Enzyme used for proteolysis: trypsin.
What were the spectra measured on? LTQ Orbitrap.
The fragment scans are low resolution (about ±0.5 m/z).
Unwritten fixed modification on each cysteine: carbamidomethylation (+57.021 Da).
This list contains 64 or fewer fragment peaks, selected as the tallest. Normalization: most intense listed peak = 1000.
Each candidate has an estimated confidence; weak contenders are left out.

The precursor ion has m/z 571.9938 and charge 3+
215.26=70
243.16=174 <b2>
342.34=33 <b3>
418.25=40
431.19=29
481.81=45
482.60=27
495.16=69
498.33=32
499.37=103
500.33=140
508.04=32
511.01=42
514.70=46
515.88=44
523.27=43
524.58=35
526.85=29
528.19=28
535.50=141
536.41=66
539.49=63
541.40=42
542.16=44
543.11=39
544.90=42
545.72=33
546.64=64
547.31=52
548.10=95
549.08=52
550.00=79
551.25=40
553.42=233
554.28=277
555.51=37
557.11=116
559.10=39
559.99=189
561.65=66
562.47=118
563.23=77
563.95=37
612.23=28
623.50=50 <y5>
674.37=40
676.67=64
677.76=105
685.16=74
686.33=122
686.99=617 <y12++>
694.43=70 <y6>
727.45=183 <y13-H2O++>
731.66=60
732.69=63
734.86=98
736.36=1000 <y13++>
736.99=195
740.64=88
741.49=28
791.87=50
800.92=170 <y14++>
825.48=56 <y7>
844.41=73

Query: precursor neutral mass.
1712.960 Da [(m/z − 1.00728) × 3].

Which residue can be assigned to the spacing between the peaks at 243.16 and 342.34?
They sit 99.18 apart, and that matches valine (V) (residue mass 99.07).

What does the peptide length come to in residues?
Residue count: 15.

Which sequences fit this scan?
IEVPLHSLMAQTQLK(+6), 0.99

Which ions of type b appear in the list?
b2 and b3.